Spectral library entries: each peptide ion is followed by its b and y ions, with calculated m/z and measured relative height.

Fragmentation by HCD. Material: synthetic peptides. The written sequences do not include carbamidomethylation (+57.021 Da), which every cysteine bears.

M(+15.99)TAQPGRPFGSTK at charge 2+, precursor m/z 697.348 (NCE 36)
```
(147.113;70) [y1]
(249.090;490) [b2]
(320.127;160) [b3]
(473.759;140) [y9++]
(623.831;60) [y12++]
(636.335;60) [y6]
(849.458;110) [y8]
(946.510;1000) [y9]
(1074.569;120) [y10]
(1145.606;200) [y11]
```

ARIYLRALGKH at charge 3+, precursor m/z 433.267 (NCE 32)
```
(156.077;910) [y1]
(228.146;40) [b2]
(341.193;10) [y3]
(341.230;20) [b3]
(387.243;60) [b6++]
(422.761;30) [b7++]
(479.285;20) [y8++]
(504.293;60) [b4]
(507.814;70) [b9++]
(535.827;30) [y9++]
(571.861;1000) [b10++]
(617.377;50) [b5]
```

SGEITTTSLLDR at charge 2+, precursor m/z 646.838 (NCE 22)
```
(145.061;70) [b2]
(175.119;40) [y1]
(274.103;630) [b3]
(290.146;90) [y2]
(387.187;340) [b4]
(403.230;100) [y3]
(453.748;10) [y8++]
(488.235;200) [b5]
(510.290;70) [y9++]
(516.314;80) [y4]
(574.812;50) [y10++]
(589.283;60) [b6]
(603.346;240) [y5]
(690.330;40) [b7]
(704.394;320) [y6]
(777.362;20) [b8]
(805.441;500) [y7]
(890.447;20) [b9]
(906.489;1000) [y8]
(1003.531;20) [b10]
(1019.573;220) [y9]
```

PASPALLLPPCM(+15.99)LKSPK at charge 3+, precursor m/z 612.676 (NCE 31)
```
(147.113;30) [y1]
(169.097;210) [b2]
(244.166;90) [y2]
(256.129;200) [b3]
(331.198;60) [y3]
(424.219;80) [b5]
(459.293;20) [y4]
(488.751;80) [y8++]
(537.278;1000) [y9++]
(593.820;50) [y10++]
(650.387;350) [b7]
(706.904;20) [y12++]
(719.412;20) [y6]
(763.471;80) [b8]
(790.949;30) [y14++]
(834.465;20) [y15++]
(879.443;20) [y7]
(976.495;140) [y8]
(1073.548;420) [y9]
(1186.632;30) [y10]
```

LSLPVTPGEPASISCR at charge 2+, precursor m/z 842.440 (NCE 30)
```
(175.119;20) [y1]
(201.123;100) [b2]
(314.207;20) [b3]
(335.150;10) [y2]
(411.260;120) [b4]
(422.182;70) [y3]
(510.329;20) [b5]
(535.266;20) [y4]
(537.256;240) [y10++]
(587.780;300) [y11++]
(611.376;30) [b6]
(622.298;30) [y5]
(685.840;410) [y13++]
(742.382;90) [y14++]
(790.388;330) [y7]
(919.430;20) [y8]
(976.452;60) [y9]
(1073.504;1000) [y10]
(1174.552;230) [y11]
(1273.620;50) [y12]
(1370.673;170) [y13]
```

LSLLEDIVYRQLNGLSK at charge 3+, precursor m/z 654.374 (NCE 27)
```
(147.113;20) [y1]
(201.123;280) [b2]
(234.145;40) [y2]
(314.207;120) [b3]
(404.250;20) [y4]
(427.292;40) [b4]
(458.272;20) [y8++]
(518.293;20) [y5]
(539.804;50) [y9++]
(556.334;20) [b5]
(589.338;60) [y10++]
(645.880;110) [y11++]
(671.361;10) [b6]
(703.394;280) [y12++]
(767.915;1000) [y13++]
(824.457;990) [y14++]
(880.999;860) [y15++]
(924.515;730) [y16++]
(1078.600;10) [y9]
```

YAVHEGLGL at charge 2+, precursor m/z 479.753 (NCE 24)
```
(132.102;530) [y1]
(189.123;1000) [y2]
(235.108;270) [b2]
(302.207;40) [y3]
(329.153;10) [b6++]
(334.176;20) [b3]
(359.229;10) [y4]
(385.695;30) [b7++]
(414.206;120) [b8++]
(471.235;150) [b4]
(488.271;50) [y5]
(600.278;80) [b5]
(625.330;100) [y6]
(657.299;170) [b6]
(724.399;360) [y7]
(770.383;670) [b7]
(795.436;240) [y8]
(827.405;550) [b8]
```

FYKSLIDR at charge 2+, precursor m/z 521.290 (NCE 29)
```
(175.119;180) [y1]
(290.146;30) [y2]
(311.139;100) [b2]
(366.224;450) [y6++]
(403.230;90) [y3]
(439.234;20) [b3]
(447.756;250) [y7++]
(516.314;160) [y4]
(526.266;50) [b4]
(603.346;1000) [y5]
(639.350;20) [b5]
(731.441;820) [y6]
(867.461;20) [b7]
(894.504;120) [y7]
```

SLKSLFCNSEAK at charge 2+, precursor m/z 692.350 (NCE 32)
```
(147.113;130) [y1]
(201.123;130) [b2]
(218.150;240) [y2]
(329.218;100) [b3]
(347.193;50) [y3]
(416.250;180) [b4]
(434.225;110) [y4]
(519.258;10) [b9++]
(529.334;90) [b5]
(548.267;130) [y5]
(583.779;100) [b10++]
(592.292;600) [y10++]
(648.834;40) [y11++]
(676.403;50) [b6]
(708.298;300) [y6]
(836.433;20) [b7]
(855.367;520) [y7]
(968.451;330) [y8]
(1055.483;1000) [y9]
(1166.551;60) [b10]
(1183.578;230) [y10]
(1237.588;20) [b11]
```

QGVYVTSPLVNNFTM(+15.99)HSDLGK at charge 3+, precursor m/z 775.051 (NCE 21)
```
(186.087;68) [b2]
(285.156;295) [b3]
(317.218;45) [y3]
(448.219;68) [b4]
(519.277;45) [y5]
(547.287;45) [b5]
(794.893;295) [y14++]
(838.409;295) [y15++]
(888.933;1000) [y16++]
(904.419;23) [y8]
(938.467;318) [y17++]
(1019.999;545) [y18++]
(1069.533;68) [y19++]
(1098.044;45) [y20++]
(1279.574;45) [y11]
```